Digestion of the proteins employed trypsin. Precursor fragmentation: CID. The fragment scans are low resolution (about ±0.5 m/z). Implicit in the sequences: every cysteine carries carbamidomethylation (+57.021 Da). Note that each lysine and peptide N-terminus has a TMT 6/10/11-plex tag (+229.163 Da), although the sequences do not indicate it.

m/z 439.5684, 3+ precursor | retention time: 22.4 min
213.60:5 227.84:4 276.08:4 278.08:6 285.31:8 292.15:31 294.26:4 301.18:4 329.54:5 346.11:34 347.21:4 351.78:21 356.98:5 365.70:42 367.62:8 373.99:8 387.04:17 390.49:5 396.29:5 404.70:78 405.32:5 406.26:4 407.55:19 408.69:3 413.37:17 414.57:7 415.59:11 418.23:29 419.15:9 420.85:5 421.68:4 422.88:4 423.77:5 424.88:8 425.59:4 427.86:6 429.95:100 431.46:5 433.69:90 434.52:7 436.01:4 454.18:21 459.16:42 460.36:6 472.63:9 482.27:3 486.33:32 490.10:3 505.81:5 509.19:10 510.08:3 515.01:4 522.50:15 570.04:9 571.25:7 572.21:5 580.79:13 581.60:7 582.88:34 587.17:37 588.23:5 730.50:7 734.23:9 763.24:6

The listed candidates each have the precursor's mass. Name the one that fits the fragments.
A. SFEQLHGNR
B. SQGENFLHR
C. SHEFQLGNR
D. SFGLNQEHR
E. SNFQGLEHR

Best fit: C

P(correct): 99%
Matched peaks: b3 2+ = 292.15; y3 = 346.11; b4 2+ = 365.70; y6 2+ = 367.62; b5 2+ = 429.95; parent-H2O 3+ = 433.69; b2 = 454.18; y4 = 459.16; y4 M+1 = 460.36; b6 2+ = 486.33; y5 = 587.17; y5 M+1 = 588.23; y6 = 734.23